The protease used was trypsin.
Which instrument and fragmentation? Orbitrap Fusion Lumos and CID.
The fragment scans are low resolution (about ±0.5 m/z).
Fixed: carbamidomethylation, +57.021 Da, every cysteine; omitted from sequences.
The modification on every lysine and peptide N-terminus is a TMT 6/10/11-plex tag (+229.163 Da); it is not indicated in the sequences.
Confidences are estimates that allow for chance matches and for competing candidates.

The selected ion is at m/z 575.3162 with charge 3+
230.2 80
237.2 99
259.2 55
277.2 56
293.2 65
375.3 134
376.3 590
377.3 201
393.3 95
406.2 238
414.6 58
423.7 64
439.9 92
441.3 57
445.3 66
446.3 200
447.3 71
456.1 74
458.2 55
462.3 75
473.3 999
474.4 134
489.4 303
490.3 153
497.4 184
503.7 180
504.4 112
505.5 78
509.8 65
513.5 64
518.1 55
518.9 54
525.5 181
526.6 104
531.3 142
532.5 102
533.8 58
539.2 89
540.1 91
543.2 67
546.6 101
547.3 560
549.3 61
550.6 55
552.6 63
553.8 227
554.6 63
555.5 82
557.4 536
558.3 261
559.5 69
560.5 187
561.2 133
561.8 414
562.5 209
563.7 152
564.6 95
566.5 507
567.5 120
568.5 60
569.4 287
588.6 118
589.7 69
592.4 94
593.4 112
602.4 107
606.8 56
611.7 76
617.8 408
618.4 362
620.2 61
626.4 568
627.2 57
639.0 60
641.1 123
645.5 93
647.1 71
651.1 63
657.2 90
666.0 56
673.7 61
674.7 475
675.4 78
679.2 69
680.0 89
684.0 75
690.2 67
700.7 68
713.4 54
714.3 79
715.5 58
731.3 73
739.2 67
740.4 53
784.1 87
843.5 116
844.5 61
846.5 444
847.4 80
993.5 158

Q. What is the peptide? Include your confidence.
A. CLETIFEEPK
How sure: very strong, 99%

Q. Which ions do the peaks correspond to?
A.
y1 +K 376.3
y2 +P 473.3
y2^2 237.2
y3 +E 602.4
y5^2 +FE 439.9
b5 846.5
b5^2 423.7
b6 +F 993.5
b6^2 497.4
b7^2 +E 561.8
b8^2 +E 626.4
b9^2 +P 674.7
parent-H2O^3 569.4
y1+i 377.3
y2+i 474.4
b5+i 847.4